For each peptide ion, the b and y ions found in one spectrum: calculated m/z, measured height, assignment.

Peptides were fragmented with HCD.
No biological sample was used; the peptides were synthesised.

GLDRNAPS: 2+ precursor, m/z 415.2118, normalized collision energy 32
mz[171.113] = 60 "b2"
mz[203.103] = 999 "y2"
mz[274.140] = 30 "y3"
mz[314.164] = 20 "b6++"
mz[362.690] = 20 "b7++"
mz[442.241] = 130 "b4"
mz[544.284] = 80 "y5"
mz[556.284] = 450 "b5"
mz[627.321] = 859 "b6"
mz[659.311] = 519 "y6"

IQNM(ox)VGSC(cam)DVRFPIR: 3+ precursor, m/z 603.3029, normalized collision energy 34
mz[175.119] = 256 "y1"
mz[242.150] = 244 "b2"
mz[356.193] = 73 "b3"
mz[385.256] = 61 "y3"
mz[394.250] = 719 "y6++"
mz[451.764] = 12 "y7++"
mz[503.228] = 37 "b4"
mz[531.779] = 37 "y8++"
mz[532.324] = 73 "y4"
mz[575.295] = 110 "y9++"
mz[603.806] = 999 "y10++"
mz[653.340] = 548 "y11++"
mz[726.858] = 146 "y12++"
mz[783.879] = 512 "y13++"
mz[787.494] = 73 "y6"
mz[847.909] = 73 "y14++"

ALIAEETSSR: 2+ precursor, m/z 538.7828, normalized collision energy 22
mz[175.119] = 10 "y1"
mz[185.128] = 460 "b2"
mz[262.151] = 40 "y2"
mz[298.213] = 400 "b3"
mz[349.183] = 90 "y3"
mz[354.662] = 10 "y6++"
mz[369.250] = 190 "b4"
mz[390.180] = 10 "y7++"
mz[446.722] = 739 "y8++"
mz[450.231] = 140 "y4"
mz[498.292] = 100 "b5"
mz[503.264] = 50 "y9++"
mz[579.273] = 250 "y5"
mz[627.335] = 60 "b6"
mz[708.316] = 470 "y6"
mz[728.383] = 40 "b7"
mz[779.353] = 999 "y7"
mz[892.437] = 500 "y8"

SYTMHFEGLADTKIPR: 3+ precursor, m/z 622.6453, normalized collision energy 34
mz[175.119] = 509 "y1"
mz[251.103] = 500 "b2"
mz[257.179] = 60 "y4++"
mz[272.172] = 869 "y2"
mz[307.703] = 629 "y5++"
mz[352.150] = 330 "b3"
mz[365.216] = 110 "y6++"
mz[385.256] = 999 "y3"
mz[400.735] = 210 "y7++"
mz[457.277] = 70 "y8++"
mz[485.788] = 160 "y9++"
mz[513.351] = 460 "y4"
mz[550.309] = 100 "y10++"
mz[614.398] = 909 "y5"
mz[620.250] = 180 "b5"
mz[623.843] = 240 "y11++"
mz[692.373] = 849 "y12++"
mz[729.425] = 739 "y6"
mz[757.893] = 150 "y13++"
mz[767.318] = 160 "b6"
mz[800.462] = 679 "y7"
mz[808.417] = 220 "y14++"
mz[896.361] = 140 "b7"
mz[913.547] = 60 "y8"
mz[953.382] = 330 "b8"
mz[970.568] = 280 "y9"
mz[1066.466] = 150 "b9"
mz[1099.611] = 360 "y10"
mz[1137.503] = 110 "b10"
mz[1246.679] = 320 "y11"
mz[1252.530] = 110 "b11"

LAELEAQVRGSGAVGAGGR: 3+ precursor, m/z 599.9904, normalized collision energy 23
mz[185.128] = 300 "b2"
mz[289.162] = 20 "y3"
mz[314.171] = 230 "b3"
mz[360.199] = 20 "y4"
mz[417.220] = 140 "y5"
mz[427.255] = 90 "b4"
mz[472.755] = 80 "y11++"
mz[505.785] = 50 "b9++"
mz[516.289] = 50 "y6"
mz[522.289] = 80 "y12++"
mz[556.298] = 70 "b5"
mz[577.812] = 30 "b11++"
mz[586.318] = 130 "y13++"
mz[587.326] = 30 "y7"
mz[621.837] = 450 "y14++"
mz[627.335] = 20 "b6"
mz[641.841] = 50 "b13++"
mz[644.347] = 30 "y8"
mz[686.358] = 669 "y15++"
mz[691.375] = 40 "b14++"
mz[742.900] = 549 "y16++"
mz[755.393] = 30 "b7"
mz[788.401] = 40 "y10"
mz[807.421] = 999 "y17++"
mz[842.940] = 330 "y18++"

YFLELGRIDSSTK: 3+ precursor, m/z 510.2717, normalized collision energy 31
mz[147.113] = 130 "y1"
mz[248.160] = 40 "y2"
mz[311.139] = 120 "b2"
mz[422.225] = 90 "y4"
mz[432.233] = 30 "y8++"
mz[488.775] = 150 "y9++"
mz[496.782] = 10 "b8++"
mz[553.296] = 240 "y10++"
mz[554.295] = 30 "b9++"
mz[609.838] = 999 "y11++"
mz[683.372] = 410 "y12++"
mz[863.458] = 30 "y8"
mz[976.542] = 40 "y9"
mz[1105.585] = 30 "y10"

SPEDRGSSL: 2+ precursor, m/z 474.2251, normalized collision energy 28
mz[132.102] = 80 "y1"
mz[185.092] = 120 "b2"
mz[219.134] = 90 "y2"
mz[314.135] = 30 "b3"
mz[321.646] = 10 "b6++"
mz[365.162] = 50 "b7++"
mz[408.678] = 50 "b8++"
mz[430.709] = 999 "y8++"
mz[519.289] = 40 "y5"
mz[585.263] = 20 "b5"
mz[634.315] = 160 "y6"
mz[642.284] = 20 "b6"
mz[729.316] = 110 "b7"
mz[763.358] = 450 "y7"
mz[816.348] = 100 "b8"
mz[860.411] = 90 "y8"

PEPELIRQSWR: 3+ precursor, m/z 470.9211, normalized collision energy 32
mz[175.119] = 40 "y1"
mz[227.103] = 130 "b2"
mz[423.241] = 10 "y6++"
mz[479.783] = 80 "y7++"
mz[544.304] = 50 "y8++"
mz[576.289] = 20 "y4"
mz[592.830] = 999 "y9++"
mz[657.352] = 120 "y10++"